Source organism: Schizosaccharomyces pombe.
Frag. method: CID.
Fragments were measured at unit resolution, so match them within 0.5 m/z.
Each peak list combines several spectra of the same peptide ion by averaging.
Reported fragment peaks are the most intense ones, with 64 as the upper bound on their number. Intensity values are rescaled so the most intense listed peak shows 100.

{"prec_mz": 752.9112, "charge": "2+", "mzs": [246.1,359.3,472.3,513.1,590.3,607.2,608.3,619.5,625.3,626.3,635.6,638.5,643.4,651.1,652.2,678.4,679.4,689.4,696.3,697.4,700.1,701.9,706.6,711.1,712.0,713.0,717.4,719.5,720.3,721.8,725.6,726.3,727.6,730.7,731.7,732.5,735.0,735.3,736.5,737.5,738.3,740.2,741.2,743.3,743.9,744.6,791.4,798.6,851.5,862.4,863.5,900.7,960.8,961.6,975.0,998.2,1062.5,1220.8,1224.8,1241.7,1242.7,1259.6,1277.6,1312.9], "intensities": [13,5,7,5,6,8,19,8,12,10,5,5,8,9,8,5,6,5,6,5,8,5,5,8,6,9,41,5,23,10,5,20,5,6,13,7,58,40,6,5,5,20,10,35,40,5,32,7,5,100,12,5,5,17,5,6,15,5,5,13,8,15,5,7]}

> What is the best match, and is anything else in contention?
LNGGTTVAATM(+15.99)ILAR
Reliability: confident, 99%

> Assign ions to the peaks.
246.1 y2 | 359.3 y3 | 472.3 y4 | 720.3 y6 | 791.4 y7 | 862.4 y8 | 961.6 y9 | 1062.5 y10 | 1277.6 y13 | 643.4 b7 | 1259.6 b13 | 625.3 b7-H2O | 1241.7 b13-H2O | 743.9 parent-H2O²⁺ | 863.5 y8 M+1

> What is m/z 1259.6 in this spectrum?
The annotation at m/z 1259.6 is b13, which stands for the first 13 residues (LNGGTTVAATMIL), charge 1+.